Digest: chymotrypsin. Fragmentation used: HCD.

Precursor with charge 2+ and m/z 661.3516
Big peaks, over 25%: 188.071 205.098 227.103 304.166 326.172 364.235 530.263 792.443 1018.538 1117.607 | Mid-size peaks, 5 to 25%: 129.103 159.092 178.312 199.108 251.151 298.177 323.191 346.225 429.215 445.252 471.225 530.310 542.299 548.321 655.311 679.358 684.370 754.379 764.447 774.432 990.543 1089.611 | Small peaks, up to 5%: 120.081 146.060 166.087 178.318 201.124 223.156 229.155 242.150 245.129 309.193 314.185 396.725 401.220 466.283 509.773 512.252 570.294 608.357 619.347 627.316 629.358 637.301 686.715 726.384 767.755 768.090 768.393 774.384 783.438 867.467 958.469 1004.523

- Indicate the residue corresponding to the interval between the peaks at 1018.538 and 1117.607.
  The difference is 99.069, which corresponds to valine (V), residue mass 99.068.

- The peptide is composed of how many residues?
  11 residues long.

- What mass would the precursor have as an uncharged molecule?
  1320.689 Da [(m/z − 1.00728) × 2].

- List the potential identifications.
  HLIPSPFPEVW
Probability correct: 0.99

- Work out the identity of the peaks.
  120.081: imm. F
159.092: imm. W
199.108: int(PE-CO)
205.098: y1
223.156: a2
227.103: int(PE)
245.129: int(PF)
251.151: b2
298.177: int(IPS)
304.166: y2
314.185: b6-H2O²⁺
323.191: b6²⁺
326.172: int(PEV)
346.225: b3-H2O
364.235: b3
396.725: b7²⁺
429.215: int(PSPF)
445.252: b8²⁺
471.225: int(PFPE)
509.773: b9²⁺
512.252: y4-H2O
530.263: y4
530.310: b5-H2O
548.321: b5
570.294: int(PFPEV)
655.311: int(PSPFPE)
764.447: a7
774.384: y6
774.432: b7-H2O
792.443: b7
958.469: y8
990.543: a9
1018.538: b9
1089.611: a10
1117.607: b10

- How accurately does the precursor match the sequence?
  Taking 661.3506 as the calculated m/z, the error equals +1.5 ppm.

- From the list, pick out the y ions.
  y1, y2, y4, y6 and y8.

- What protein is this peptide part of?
  Glutaminyl-peptide cyclotransferase (QPCT, Q16769), residues 319 to 329.

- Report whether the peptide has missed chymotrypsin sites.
  Number missed: 1, directly after L2.